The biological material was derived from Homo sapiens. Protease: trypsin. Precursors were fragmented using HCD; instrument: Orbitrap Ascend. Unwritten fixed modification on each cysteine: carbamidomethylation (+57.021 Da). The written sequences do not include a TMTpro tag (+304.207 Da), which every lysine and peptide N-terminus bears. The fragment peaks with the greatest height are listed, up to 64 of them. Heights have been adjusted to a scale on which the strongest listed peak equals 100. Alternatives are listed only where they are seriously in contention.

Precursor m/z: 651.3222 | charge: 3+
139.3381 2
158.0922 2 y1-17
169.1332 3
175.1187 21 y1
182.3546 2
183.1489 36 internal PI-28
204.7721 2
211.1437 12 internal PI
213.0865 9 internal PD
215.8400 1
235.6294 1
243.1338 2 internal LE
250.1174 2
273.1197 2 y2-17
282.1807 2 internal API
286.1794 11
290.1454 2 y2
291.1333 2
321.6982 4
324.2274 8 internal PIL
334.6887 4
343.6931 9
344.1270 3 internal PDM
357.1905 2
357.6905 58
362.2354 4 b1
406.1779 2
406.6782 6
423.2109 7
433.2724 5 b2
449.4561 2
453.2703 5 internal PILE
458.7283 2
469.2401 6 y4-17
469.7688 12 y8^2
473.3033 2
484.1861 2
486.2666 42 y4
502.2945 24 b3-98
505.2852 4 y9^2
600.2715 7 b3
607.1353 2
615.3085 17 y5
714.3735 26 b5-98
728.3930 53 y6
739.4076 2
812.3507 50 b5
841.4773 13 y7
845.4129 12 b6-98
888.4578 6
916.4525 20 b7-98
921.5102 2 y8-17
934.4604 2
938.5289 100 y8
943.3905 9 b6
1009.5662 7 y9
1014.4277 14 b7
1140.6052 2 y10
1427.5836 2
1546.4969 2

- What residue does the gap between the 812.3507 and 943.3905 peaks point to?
  The difference is 131.0398, which corresponds to methionine (M), residue mass 131.0405.

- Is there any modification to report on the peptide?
  The answer is yes: phosphorylation on S3.

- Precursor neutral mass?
  It comes to 1950.945 Da, via (m/z − 1.00728) × 3.

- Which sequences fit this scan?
  GAS[Phospho]PDMAPILEPVDR
Est. probability: 99%
Next best: n/a